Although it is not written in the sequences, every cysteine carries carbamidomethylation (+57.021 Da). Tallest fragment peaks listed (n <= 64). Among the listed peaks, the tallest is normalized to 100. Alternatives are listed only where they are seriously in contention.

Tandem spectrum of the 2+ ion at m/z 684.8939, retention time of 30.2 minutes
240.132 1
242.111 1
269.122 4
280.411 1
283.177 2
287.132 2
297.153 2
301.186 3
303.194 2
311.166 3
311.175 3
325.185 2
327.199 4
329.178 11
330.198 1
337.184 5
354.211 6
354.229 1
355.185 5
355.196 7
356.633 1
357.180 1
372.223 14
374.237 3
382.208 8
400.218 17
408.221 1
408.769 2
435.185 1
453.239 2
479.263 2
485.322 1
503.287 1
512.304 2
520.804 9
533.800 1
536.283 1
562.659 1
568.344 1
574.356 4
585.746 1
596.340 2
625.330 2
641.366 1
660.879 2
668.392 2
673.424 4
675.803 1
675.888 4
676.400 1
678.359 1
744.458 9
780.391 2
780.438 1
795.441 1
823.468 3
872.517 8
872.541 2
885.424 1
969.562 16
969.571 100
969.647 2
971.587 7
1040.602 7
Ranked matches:
1) AGSLAPGAAVTVAGVK: fairly high
Modifications: none; Calculated mass: 1367.7773 Da; Precursor error: -2.9 ppm; Share of listed intensity explained: 68%; Bonds covered: 7 of 15; From protein: Organic solvent resistance transport system Ttg2C protein (CCNA_03808, A0A0H3CE51); Location: 49-64; Termini: one end was not made by the enzyme; Order not fixed by the main ion series: A1-L4, G7-A8, T11-V12, A13-K16
Interpreted peaks:
240.132 1 n/a
242.111 1 n/a
269.122 4 n/a
280.411 1 n/a
283.177 2 n/a
287.132 2 n/a
297.153 2 internal APGA
301.186 3 a4
303.194 2 n/a
311.166 3 n/a
311.175 3 b4-H2O
325.185 2 n/a
327.199 4 internal VAGV
329.178 11 b4
330.198 1 n/a
337.184 5 n/a
354.211 6 n/a
354.229 1 n/a
355.185 5 n/a
355.196 7 n/a
356.633 1 n/a
357.180 1 n/a
372.223 14 a5
374.237 3 y4
382.208 8 b5-H2O
400.218 17 b5
408.221 1 n/a
408.769 2 n/a
435.185 1 n/a
453.239 2 n/a
479.263 2 b6-H2O
485.322 1 n/a
503.287 1 n/a
512.304 2 n/a
520.804 9 y12^2
533.800 1 n/a
536.283 1 b7-H2O
562.659 1 n/a
568.344 1 y13-H2O^2
574.356 4 y6
585.746 1 n/a
596.340 2 n/a
625.330 2 b8
641.366 1 n/a
660.879 2 n/a
668.392 2 n/a
673.424 4 y7
675.803 1 n/a
675.888 4 p-H2O^2
676.400 1 n/a
678.359 1 b9-H2O
744.458 9 y8
780.391 2 n/a
780.438 1 n/a
795.441 1 b10
823.468 3 n/a
872.517 8 y10
872.541 2 n/a
885.424 1 n/a
969.562 16 n/a
969.571 100 y11
969.647 2 n/a
971.587 7 n/a
1040.602 7 y12

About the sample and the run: Organism: Caulobacter vibrioides NA1000. Sample conditions: strain: NA1000; medium: PYE. Peptides were produced with trypsin as the protease. Source instrument: timsTOF Pro.